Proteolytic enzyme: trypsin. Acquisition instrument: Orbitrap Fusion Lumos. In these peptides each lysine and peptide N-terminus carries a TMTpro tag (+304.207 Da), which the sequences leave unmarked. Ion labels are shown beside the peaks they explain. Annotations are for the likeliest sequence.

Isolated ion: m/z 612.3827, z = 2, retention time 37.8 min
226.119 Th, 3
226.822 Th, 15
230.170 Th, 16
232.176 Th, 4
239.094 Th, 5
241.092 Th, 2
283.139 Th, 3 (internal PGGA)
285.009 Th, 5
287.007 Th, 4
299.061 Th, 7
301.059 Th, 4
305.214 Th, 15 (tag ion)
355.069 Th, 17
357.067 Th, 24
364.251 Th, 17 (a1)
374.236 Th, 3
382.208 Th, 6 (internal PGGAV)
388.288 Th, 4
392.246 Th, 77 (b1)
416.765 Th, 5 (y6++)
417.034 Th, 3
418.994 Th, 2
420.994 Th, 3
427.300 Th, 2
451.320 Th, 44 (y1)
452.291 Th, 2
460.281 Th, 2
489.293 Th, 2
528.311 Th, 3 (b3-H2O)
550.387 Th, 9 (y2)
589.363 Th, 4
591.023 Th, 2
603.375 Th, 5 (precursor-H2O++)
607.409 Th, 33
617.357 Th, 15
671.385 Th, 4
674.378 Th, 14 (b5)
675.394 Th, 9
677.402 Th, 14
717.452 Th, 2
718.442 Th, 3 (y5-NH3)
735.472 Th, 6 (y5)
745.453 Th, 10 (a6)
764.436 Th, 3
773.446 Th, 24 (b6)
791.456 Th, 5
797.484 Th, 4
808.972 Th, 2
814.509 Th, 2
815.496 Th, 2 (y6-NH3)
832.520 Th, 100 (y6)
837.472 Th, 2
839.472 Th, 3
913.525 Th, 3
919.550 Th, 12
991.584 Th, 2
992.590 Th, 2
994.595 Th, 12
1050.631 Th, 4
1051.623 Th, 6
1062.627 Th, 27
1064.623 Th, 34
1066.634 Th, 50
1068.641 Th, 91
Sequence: SPGGAVK (55%); or SPGAGVK (30%)
The order of two neighbouring residues is in doubt.
Neutral mass: 1222.751 Da